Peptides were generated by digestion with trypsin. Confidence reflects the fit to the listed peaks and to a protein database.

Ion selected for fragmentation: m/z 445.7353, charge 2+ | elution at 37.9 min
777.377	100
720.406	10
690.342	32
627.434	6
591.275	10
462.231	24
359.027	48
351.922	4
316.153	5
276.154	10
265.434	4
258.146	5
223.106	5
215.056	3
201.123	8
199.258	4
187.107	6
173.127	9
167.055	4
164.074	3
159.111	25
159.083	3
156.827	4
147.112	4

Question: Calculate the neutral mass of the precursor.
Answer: In daltons, 889.456, from (m/z − 1.00728) × 2.

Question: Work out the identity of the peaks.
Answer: 147.112: y1, 276.154: y2, 462.231: y3, 591.275: y4, 690.342: y5, 777.377: y6, 201.123: b2, 258.146: y2-18, 173.127: a2, 159.111: int. SV-28, 187.107: int. SV

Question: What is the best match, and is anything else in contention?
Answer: ISVEWEK (prob. 99%)

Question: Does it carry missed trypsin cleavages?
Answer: No, none.

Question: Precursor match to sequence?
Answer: Calculation gives m/z 445.7345, hence an error of +1.7 ppm.

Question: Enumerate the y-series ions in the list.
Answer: y1, y2, y3, y4, y5 and y6.

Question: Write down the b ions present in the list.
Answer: b2.